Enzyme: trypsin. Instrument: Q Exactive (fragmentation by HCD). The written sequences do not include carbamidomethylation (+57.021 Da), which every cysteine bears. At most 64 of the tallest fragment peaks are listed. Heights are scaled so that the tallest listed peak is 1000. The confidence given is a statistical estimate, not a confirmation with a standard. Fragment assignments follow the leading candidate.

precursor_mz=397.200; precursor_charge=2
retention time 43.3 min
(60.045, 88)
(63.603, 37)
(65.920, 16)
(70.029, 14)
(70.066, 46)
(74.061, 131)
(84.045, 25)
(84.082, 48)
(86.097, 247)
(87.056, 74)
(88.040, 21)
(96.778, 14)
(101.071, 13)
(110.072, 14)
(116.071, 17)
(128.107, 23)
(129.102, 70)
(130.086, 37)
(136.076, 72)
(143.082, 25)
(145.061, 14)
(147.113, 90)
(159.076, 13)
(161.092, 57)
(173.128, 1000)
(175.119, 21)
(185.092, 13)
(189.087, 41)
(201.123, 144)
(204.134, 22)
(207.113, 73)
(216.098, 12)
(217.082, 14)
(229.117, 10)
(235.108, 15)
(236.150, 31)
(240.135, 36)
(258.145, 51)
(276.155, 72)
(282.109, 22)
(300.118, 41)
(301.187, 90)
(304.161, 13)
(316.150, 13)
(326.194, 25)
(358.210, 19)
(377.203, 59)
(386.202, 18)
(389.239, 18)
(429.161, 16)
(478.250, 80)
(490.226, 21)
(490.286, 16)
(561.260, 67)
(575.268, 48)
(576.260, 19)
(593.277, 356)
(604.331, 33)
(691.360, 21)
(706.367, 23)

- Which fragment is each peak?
  a1: 60.045
immonium T: 74.061
immonium E-H2O: 84.045
immonium K-NH3: 84.082
immonium L/I: 86.097
immonium D: 88.040
y1-H2O: 129.102
y1-NH3: 130.086
y1: 147.113
a2: 173.128
int(DT-CO): 189.087
b2: 201.123
int(DT): 217.082
int(LD): 229.117
y2-H2O: 258.145
y2: 276.155
b3: 316.150
y3: 377.203
y4: 478.250
y5-H2O: 575.268
y5: 593.277
y6: 706.367

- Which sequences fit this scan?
  SLDTTEK (99%)

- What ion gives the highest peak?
  The ion at m/z 173.128 is a2, corresponding to the first 2 residues (SL), charge 1+, minus CO.

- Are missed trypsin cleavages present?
  The peptide contains none.

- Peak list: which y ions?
  y1, y2, y3, y4, y5 and y6.